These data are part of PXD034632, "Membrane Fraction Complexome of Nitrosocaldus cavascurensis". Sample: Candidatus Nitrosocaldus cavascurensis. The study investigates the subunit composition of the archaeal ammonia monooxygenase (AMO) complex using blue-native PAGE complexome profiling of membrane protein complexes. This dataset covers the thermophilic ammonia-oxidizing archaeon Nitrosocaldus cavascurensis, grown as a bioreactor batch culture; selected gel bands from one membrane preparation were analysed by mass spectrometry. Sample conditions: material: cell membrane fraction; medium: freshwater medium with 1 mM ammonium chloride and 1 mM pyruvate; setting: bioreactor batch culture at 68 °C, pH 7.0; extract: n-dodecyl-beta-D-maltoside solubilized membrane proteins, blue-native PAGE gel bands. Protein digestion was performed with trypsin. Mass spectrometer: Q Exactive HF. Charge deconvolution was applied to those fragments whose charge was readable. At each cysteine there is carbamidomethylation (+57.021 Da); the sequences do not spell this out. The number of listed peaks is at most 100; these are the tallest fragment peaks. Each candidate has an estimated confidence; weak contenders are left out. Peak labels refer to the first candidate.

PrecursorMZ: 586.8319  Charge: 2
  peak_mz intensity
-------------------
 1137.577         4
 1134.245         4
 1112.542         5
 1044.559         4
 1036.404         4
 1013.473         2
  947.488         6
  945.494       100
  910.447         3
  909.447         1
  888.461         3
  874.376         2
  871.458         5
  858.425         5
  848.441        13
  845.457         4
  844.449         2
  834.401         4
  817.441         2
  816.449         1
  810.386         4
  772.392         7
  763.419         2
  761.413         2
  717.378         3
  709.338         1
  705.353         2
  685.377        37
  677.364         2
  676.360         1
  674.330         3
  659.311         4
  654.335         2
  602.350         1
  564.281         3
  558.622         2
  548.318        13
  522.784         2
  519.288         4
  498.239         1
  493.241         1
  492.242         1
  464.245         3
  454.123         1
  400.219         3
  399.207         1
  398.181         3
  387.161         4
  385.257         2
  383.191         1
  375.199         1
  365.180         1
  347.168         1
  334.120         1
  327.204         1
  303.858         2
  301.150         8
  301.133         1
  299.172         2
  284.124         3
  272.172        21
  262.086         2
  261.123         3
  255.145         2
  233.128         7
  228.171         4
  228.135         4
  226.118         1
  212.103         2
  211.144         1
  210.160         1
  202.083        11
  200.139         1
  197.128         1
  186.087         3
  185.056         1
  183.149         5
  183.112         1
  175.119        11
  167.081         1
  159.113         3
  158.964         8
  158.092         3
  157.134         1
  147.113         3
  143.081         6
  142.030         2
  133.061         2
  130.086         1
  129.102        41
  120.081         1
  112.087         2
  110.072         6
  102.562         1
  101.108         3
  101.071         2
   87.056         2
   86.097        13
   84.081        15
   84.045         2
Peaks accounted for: [(84.081, "imm(K-NH3)"), (86.097, "imm(L/I)"), (101.108, "a1"), (110.072, "imm(H)"), (112.087, "imm(R-NH3)"), (158.092, "y1-NH3"), (175.119, "y1"), (197.128, "int VP"), (210.160, "b2-H2O"), (211.144, "b2-NH3"), (228.171, "b2"), (233.128, "int PY-CO"), (255.145, "y2-NH3"), (261.123, "int PY"), (272.172, "y2"), (301.133, "int YH"), (385.257, "y3"), (398.181, "int PYH"), (522.784, "y8^2+"), (548.318, "y4"), (674.330, "int PYHYL"), (685.377, "y5"), (848.441, "y6"), (945.494, "y7"), (1044.559, "y8")]
Possible peptides:
1. KVPYHYLPR (prob. 0.99)
Chemical formula: C57H85N15O12 | Error: -0.8 ppm | Share of listed intensity explained: 52% | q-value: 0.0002 | From protein: Putative Amino acid transporter, APC family (NCAV_1655, A0A2K5AT36) | Measured neutral mass: 1171.649 Da